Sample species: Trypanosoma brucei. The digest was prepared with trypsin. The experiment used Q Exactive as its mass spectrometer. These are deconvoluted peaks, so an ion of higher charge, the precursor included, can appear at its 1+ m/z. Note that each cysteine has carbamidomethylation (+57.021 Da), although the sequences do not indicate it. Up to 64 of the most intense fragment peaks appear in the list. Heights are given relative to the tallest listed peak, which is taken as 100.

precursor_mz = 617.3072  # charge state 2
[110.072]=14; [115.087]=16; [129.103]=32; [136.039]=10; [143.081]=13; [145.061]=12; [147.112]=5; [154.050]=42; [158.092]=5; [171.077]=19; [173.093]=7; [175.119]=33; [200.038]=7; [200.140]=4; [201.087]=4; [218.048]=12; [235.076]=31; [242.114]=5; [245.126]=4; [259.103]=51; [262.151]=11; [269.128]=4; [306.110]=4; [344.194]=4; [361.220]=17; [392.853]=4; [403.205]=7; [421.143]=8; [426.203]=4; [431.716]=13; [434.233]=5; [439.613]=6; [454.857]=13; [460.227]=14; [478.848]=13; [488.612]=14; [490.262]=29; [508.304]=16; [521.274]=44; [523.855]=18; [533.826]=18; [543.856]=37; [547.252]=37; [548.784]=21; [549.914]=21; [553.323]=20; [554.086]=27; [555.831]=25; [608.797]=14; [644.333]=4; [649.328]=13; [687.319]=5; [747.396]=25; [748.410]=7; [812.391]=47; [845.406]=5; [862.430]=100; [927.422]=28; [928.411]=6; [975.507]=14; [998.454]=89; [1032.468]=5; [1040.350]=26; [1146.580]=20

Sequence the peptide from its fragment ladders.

The 2+ precursor at m/z 617.3072 corresponds to a neutral mass of 1232.600 Da.

y ladder, starting at 19.018 for water plus a proton, read from the C-terminus:
y1 175.119: +156.101 = R
y2 262.151: +87.032 = S
y3 361.220: +99.069 = V
y4 490.262: +129.042 = E
y6 747.396: +257.134 = maybe A + W, or E + K, or R + T; order not shown
y7 862.430: +115.034 = D
y8 975.507: +113.077 = L/I
y10 1146.580: +171.073 = maybe G + N; order not shown
The last y ion falls 87.03 short of MH+, which corresponds to S

b series | from N-terminus | start H+ (1.007):
b2 145.061: +144.054 = maybe G + S; order not shown
b3 259.103: +114.042 = N

From b 145.061, y 1146.580 and the neutral mass: 57.03 = G

What the steps support is SGNLD<257.134>EVSR; they leave the rest open. L stands for leucine or isoleucine, which have the same mass.

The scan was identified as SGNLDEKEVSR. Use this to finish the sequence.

257.134 Da is EK, whose residues add up to 257.138.
Calculated mass 1232.600 Da; observed 1232.600 Da.

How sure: 99%
Identified fragments: b2 145.061; y1-NH3 158.092; y1 175.119; y2-NH3 245.126; b3 259.103; y2 262.151; y3-NH3 344.194; y3 361.220; y7(2+) 431.716; y4 490.262; precursor-NH3(2+) 608.797; y6 747.396; y7-NH3 845.406; y7 862.430; y8 975.507; y10 1146.580